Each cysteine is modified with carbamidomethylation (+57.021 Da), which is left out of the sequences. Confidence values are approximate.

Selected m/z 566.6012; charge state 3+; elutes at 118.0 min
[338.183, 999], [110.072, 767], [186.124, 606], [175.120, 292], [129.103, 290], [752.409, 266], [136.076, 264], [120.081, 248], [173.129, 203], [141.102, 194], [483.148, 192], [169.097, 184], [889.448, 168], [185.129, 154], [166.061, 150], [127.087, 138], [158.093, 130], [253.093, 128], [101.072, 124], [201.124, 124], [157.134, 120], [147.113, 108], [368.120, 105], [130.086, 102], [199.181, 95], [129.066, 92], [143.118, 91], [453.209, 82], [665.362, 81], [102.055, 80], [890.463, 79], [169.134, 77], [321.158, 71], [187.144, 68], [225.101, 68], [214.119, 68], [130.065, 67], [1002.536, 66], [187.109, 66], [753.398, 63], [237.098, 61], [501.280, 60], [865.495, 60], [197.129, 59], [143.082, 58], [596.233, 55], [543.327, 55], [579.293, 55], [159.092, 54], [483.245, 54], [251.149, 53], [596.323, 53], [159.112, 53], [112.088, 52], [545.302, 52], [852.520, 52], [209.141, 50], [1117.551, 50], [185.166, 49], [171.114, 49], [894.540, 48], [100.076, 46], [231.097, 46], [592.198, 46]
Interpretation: NVDDHDIHSVLDYR, high, 99%
Molecular formula: C72H108N22O26; Calculated mass: 1696.7805 Da; Share of listed intensity explained: 52%; Bond coverage: 8 of 13; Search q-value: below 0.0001; Measured neutral mass: 1696.782 Da
Marked peaks:
- y1, 175.120
- y2, 338.183
- y3, 453.209
- y5, 665.362
- y7, 889.448
- y8, 1002.536
- y9, 1117.551
- b2, 214.119
- y1-NH3, 158.093
- y2-NH3, 321.158
- a2, 186.124
- SV-CO internal, 159.112
- SV-H2O internal, 169.097
- SV internal, 187.109
- IH internal, 251.149
- DH internal, 253.093
- DDH internal, 368.120
- DDHD internal, 483.148
- imm. H, 110.072
- imm. R-NH3, 112.088
- imm. Y, 136.076

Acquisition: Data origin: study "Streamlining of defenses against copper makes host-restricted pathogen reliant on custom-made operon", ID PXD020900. In terms of species, the sample is from Bordetella bronchiseptica. The study examines how Bordetella species cope with copper excess. Bacteria grown in Stainer-Scholte medium with or without 2 mM CuSO4 were analysed by shotgun proteomics of soluble and insoluble fractions to find copper-induced proteins. The protease here was trypsin. Analysis was carried out on Q Exactive.